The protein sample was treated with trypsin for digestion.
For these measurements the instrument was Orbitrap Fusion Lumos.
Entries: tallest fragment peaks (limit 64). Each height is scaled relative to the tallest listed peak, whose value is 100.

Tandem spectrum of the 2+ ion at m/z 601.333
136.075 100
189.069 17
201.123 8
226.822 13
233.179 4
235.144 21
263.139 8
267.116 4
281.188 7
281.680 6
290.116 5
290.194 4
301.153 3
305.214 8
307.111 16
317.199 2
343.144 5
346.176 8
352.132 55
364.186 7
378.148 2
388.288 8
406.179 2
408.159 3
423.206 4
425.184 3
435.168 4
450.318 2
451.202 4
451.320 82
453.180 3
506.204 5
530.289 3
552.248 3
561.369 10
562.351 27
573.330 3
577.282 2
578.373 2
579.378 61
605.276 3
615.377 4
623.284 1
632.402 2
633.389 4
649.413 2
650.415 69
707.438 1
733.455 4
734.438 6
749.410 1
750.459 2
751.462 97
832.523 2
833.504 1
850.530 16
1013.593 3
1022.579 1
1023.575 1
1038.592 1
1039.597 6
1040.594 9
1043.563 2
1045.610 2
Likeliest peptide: GMYVTAQK(+304.21)
Chance of being right: 99%
Lower-ranked matches: -
Modified residues: a TMTpro tag on K8
Precursor neutral mass: 1200.651 Da
Peak annotations: {"Y immonium": 136.075, "b2": 189.069, "int. VT": 201.123, "int. YV-CO": 235.144, "int. YV": 263.139, "int. TAQ": 301.153, "whole tag": 305.214, "int. YVT-H2O": 346.176, "b3": 352.132, "int. YVT": 364.186, "a4": 423.206, "b4": 451.202, "y1": 451.320, "b5": 552.248, "y2-H2O": 561.369, "y2-NH3": 562.351, "y2": 579.378, "b6-H2O": 605.276, "b6": 623.284, "y3-H2O": 632.402, "y3-NH3": 633.389, "y3": 650.415, "y4-H2O": 733.455, "y4-NH3": 734.438, "y4": 751.462, "y5-H2O": 832.523, "y5-NH3": 833.504, "y5": 850.530, "y6": 1013.593}